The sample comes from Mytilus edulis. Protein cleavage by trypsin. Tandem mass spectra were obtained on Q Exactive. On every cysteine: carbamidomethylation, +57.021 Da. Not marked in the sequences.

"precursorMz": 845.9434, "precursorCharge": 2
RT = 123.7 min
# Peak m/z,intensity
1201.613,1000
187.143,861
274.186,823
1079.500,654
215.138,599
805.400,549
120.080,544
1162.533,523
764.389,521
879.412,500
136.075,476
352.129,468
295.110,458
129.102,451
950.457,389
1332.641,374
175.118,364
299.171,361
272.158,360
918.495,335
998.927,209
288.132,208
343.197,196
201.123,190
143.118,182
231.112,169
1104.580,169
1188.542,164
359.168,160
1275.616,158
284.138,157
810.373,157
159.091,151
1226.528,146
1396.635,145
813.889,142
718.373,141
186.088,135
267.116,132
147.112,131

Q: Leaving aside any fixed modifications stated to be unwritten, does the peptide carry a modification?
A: Nope.

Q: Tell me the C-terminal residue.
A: It is lysine (K).

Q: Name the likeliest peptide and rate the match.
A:
1. SAIAFPWISGNTALDK 0.98

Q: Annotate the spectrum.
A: y1 at 147.112 | y7 at 718.373 | y8 at 805.400 | y9 at 918.495 | y10 at 1104.580 | y11 at 1201.613 | b3 at 272.158 | b4 at 343.197 | y1-H2O at 129.102 | imm(F) at 120.080 | imm(W) at 159.091
Probably mixed in: M[Oxidation]FGLM[Oxidation]EADFLDDVR (2+, m/z 845.88): y1 at 175.118 | y2 at 274.186 | b2 at 295.110 | b3 at 352.129 | y6 at 764.389 | y7 at 879.412 | y8 at 950.457 | y9 at 1079.500 | y10 at 1226.528 | y12 at 1396.635